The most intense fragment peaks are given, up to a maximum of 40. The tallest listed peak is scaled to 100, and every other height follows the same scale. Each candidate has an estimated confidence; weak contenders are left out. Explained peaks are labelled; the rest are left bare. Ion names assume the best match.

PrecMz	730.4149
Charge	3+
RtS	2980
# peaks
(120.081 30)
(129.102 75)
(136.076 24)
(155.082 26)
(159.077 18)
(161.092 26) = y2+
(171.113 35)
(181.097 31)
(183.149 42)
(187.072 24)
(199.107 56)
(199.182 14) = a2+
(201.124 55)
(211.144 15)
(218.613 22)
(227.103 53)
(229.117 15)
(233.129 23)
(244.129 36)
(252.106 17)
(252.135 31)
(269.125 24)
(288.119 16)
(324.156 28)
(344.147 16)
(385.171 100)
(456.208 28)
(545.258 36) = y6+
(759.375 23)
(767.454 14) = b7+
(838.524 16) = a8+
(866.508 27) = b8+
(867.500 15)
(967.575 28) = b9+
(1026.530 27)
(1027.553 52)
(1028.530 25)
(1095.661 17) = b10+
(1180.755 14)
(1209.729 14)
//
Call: IIRAGQQVTKIPEPIPTADAA
Confidence: 0.90
Modifications: none
Molecular formula: C97H165N27O30
Precursor mass error: +0.6 ppm
Intensity explained: 15%
Backbone bonds with an ion: 6 of 20
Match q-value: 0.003

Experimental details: The sample: material: conidial surface peptides (trypsin shaving); medium: potato dextrose agar. Protease used: trypsin. Instrument for these spectra: Q Exactive HF.